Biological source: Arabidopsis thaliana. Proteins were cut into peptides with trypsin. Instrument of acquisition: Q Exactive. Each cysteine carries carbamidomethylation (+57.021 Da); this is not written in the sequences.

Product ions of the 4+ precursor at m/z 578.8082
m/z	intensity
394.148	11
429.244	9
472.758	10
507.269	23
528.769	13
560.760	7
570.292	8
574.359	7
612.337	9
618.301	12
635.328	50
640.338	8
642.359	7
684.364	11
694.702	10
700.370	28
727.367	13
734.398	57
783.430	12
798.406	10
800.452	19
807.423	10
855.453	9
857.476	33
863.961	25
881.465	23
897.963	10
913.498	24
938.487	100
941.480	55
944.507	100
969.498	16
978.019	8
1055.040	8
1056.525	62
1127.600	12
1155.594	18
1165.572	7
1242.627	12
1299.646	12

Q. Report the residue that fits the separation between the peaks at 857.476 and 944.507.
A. Spacing 87.031 -> serine (S), residue mass 87.032.

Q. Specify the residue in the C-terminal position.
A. Lysine [K].

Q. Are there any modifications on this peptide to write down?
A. Nope.

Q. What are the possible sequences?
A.
1. NVSGEVIRWNNVSGPEKIDAK - near certain

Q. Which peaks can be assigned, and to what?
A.
ion	m/z
y8++	429.244
y9++	472.758
y5	574.359
b11++	635.328
y19+++	700.370
y7-NH3	783.430
y7	800.452
y14++	807.423
y8	857.476
y15++	863.961
y16++	913.498
y9	944.507
y17-NH3++	969.498
y17++	978.019
a10	1127.600
b10	1155.594

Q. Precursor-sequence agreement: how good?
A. Since the calculated m/z is 578.8053, the error works out to +5.0 ppm.

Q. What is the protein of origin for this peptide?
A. At1g63610 (F24D7.19, Q9CAC8), residues 195 to 215 (other genes whose proteins hold it: 3).

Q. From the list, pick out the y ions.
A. y5, y7, y8, y9, y14, y15, y16, y17 and y19.

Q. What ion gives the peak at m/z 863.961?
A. It is y15++ at m/z 863.961: the last 15 residues (IRWNNVSGPEKIDAK), charge 2+.